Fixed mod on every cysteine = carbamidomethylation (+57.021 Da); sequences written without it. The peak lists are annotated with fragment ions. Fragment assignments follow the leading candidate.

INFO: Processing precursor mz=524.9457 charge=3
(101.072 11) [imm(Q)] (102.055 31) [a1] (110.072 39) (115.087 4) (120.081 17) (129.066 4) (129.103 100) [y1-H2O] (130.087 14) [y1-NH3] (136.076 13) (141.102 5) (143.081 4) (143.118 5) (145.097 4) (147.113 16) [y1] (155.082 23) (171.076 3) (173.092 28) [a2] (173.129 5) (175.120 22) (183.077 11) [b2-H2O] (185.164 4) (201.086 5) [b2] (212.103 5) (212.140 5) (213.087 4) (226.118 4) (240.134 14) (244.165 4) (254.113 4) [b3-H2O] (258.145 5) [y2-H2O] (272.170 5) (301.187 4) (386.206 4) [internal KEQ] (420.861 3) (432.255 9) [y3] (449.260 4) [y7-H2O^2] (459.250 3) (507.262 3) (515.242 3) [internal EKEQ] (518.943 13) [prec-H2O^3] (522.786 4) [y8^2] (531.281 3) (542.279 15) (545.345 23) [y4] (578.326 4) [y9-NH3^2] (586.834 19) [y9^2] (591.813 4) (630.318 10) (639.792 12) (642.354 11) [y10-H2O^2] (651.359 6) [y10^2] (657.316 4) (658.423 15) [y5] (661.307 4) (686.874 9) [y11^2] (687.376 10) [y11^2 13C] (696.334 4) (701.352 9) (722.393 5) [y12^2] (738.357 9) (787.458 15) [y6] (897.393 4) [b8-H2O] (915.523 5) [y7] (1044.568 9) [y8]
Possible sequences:
1) EAAEKEQELLREK	0.99
Mods: none; Monoisotopic mass: 1571.8155 Da; Bonds covered: 11 of 12; From protein: Guanylate-binding protein 4 (GBP4, Q96PP9); Protein positions: 511-523; Protein's organism: Homo sapiens; Precursor neutral mass: 1571.815 Da; Residues whose order the peaks leave open: R11-E12

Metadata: The sample was prepared from Homo sapiens. Conditions of this sample: material: peripheral blood mononuclear cells; treatment: inflammatory stimulation plus dexamethasone; extract: cytoplasmic proteins. The protease here was trypsin. Precursors were fragmented using HCD.